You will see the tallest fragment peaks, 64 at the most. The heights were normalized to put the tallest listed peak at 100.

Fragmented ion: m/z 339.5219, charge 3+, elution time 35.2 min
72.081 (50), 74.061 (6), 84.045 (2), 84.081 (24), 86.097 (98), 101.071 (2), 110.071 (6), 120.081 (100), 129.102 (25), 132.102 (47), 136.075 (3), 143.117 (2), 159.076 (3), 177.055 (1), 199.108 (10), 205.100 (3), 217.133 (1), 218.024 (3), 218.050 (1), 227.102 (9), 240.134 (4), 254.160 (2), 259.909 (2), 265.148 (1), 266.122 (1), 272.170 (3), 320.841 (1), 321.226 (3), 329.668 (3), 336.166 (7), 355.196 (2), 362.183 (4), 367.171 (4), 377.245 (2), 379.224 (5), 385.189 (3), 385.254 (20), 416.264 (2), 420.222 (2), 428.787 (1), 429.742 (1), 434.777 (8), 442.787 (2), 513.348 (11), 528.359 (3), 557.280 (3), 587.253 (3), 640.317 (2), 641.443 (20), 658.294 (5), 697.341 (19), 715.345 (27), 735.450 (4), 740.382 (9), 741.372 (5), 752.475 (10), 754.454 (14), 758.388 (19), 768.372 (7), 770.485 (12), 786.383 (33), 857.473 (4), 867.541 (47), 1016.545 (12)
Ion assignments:
ion	m/z
y1 +L	132.102
b3 +KYQ	420.222
b4 +H	557.280
b5++ +T	329.668
b6 +G	715.345
b7 +A	786.383
b5-H2O	640.317
b6-H2O	697.341
b7-H2O	768.372
a7	758.388
precursor	1016.545
int. TG	159.076
int. QH	266.122
int. QHT	367.171
Imm-V	72.081
Imm-T	74.061
Imm-Q-NH3	84.045
Imm-K-NH3	84.081
Imm-L/I	86.097
Imm-Q	101.071
Imm-H	110.071
Imm-Y	136.075
Potential peptides:
- KYQHTGAVL - almost certain
Elemental formula: C46H73N13O13; Monoisotopic mass: 1015.5451 Da; Share of listed intensity explained: 50%; Backbone bonds with an ion: 6 of 8; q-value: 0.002; Organism: Homo sapiens; Neutral mass: 1015.544 Da

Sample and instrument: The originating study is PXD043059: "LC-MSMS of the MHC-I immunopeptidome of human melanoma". The sample under study is from Homo sapiens. The sample: extract: MHC class I immunoprecipitated peptides. The peptides were measured without protease digestion. These spectra were measured on orbitrap.